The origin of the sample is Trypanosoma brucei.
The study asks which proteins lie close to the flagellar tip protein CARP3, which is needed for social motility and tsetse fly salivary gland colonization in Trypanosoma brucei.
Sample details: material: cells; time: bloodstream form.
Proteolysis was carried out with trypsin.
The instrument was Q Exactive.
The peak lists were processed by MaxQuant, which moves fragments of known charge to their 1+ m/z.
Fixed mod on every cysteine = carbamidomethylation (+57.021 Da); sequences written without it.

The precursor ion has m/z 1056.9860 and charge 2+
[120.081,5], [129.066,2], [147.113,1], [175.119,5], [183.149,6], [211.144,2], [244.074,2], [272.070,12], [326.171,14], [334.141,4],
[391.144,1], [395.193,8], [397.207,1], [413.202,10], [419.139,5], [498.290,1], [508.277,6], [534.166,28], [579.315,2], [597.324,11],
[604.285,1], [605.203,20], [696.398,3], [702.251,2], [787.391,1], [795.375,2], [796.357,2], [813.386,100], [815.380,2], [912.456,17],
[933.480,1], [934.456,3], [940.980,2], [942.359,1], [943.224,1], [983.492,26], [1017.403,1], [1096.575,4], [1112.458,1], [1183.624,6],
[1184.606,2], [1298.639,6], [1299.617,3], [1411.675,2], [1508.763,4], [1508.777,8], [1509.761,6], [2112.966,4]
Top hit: [-17.0265]-QCFDAPIDSIAVPSSETHR
How sure: near certain
Also possible: none
Mods: cyclisation to pyroglutamate on the N-terminus; Error: -0.4 ppm; Protein match: Protein kinase, putative (Tb10.70.4100, Q38BR3); Taxon: Trypanosoma brucei; Observed mass: 2111.957 Da
Annotation: 120.081 [F immonium], 175.119 [y1+], 183.149 [internal PI-CO], 211.144 [internal PI], 244.074 [a2+], 272.070 [b2+], 326.171 [internal PID], 334.141 [internal FDA], 391.144 [a3+], 397.207 [internal DAPI], 413.202 [internal PIDS], 419.139 [b3+], 534.166 [b4+], 597.324 [internal PIDSIA], 605.203 [b5+], 702.251 [b6+], 795.375 [y7-H2O+], 796.357 [y7-NH3+], 813.386 [y7+], 912.456 [y8+], 983.492 [y9+], 1017.403 [b9+], 1096.575 [y10+], 1298.639 [y12+], 1508.777 [y14+], 2112.966 [p+]